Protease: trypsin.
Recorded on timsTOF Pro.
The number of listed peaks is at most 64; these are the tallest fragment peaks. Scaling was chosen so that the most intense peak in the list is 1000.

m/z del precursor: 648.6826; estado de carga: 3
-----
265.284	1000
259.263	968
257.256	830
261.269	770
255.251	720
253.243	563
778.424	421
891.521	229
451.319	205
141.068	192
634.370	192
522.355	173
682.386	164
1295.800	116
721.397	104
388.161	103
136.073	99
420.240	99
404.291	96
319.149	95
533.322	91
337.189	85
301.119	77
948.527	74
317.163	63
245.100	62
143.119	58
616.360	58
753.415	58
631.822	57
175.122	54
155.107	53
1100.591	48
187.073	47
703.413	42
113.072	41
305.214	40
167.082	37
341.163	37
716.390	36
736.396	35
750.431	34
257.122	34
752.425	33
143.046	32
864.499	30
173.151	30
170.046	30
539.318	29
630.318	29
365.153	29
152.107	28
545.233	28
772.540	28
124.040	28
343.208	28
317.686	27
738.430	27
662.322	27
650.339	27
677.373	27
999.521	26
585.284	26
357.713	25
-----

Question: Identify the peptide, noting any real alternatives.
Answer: [+304.2071]-DLTSGLGENAC[+57.0215]AK[+304.2071]
Confidence: 0.99
Close rivals: none

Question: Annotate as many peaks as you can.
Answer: 778.42 [b5]; 451.32 [y1]; 634.37 [b3]; 522.36 [y2]; 682.39 [y3]; 721.40 [b4]; 420.24 [b1]; 533.32 [b2]; 948.53 [b7]; 616.36 [b3-18]; 753.42 [y4]; 305.21 [tag ion]; 736.40 [y4-17]; 750.43 [a5]

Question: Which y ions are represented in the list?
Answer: y1, y2, y3 and y4.